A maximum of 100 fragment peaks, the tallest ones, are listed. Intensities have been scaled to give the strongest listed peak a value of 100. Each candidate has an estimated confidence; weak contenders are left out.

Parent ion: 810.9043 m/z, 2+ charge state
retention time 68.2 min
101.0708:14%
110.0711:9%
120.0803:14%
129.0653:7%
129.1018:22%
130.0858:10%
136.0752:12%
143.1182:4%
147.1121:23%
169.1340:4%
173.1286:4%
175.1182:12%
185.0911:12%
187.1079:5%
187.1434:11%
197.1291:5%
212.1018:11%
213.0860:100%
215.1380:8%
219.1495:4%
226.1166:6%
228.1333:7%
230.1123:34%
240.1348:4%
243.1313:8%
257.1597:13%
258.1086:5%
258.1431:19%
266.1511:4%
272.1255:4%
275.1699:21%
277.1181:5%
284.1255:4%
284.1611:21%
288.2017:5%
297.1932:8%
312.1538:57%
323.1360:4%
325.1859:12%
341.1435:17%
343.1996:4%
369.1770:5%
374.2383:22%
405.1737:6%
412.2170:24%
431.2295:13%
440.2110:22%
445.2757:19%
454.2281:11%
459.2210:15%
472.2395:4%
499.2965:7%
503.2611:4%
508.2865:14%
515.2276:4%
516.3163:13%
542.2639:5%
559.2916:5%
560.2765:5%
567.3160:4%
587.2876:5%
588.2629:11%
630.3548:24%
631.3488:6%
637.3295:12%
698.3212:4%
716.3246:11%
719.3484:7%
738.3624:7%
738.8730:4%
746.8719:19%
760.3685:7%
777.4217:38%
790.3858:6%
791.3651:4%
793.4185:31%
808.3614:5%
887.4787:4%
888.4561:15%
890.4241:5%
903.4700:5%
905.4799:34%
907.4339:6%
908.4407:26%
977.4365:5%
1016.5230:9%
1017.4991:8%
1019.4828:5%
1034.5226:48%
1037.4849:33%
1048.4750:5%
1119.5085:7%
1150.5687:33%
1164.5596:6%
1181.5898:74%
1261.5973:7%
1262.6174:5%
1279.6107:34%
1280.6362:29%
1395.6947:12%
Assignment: GAPDVFEQFNAAVQK (99%)
PTMs: none
Chemical formula: C73H109N19O23
Mass error: -0.2 ppm
Intensity explained: 48%
Cleavages seen: 13 of 14
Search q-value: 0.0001
From protein: Leucine-responsive regulatory protein (VC_1904, Q9KQU4)
Position in protein: 85-99
Organism: Vibrio cholerae
Interpreted peaks:
a2 101.0708
immonium F 120.0803
b2 129.0653
y1-H2O 129.1018
y1-NH3 130.0858
y1 147.1121
b3 226.1166
y2-H2O 257.1597
y2-NH3 258.1431
y2 275.1699
internal APD 284.1255
internal PDV 312.1538
b4-H2O 323.1360
b4 341.1435
y3 374.2383
internal FEQ 405.1737
a5 412.2170
b5 440.2110
y4 445.2757
internal PDVF 459.2210
y5 516.3163
internal PDVFE 588.2629
y6 630.3548
b7 716.3246
y13-NH3++ 738.3624
y13++ 746.8719
y7 777.4217
y8-NH3 888.4561
y8 905.4799
y9-NH3 1017.4991
y9 1034.5226
y10-NH3 1164.5596
y10 1181.5898
y12 1395.6947

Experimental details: Species of origin: Vibrio cholerae O1 biovar El Tor str. N16961. The sample: material: cell lysate immunoprecipitate; genotype: wild type with SPA-tagged vcdP over-expression plasmid; treatment: anti-FLAG pull-down; medium: LB; time: mid-log phase. enzyme=trypsin. Measured on Q Exactive Plus (HCD).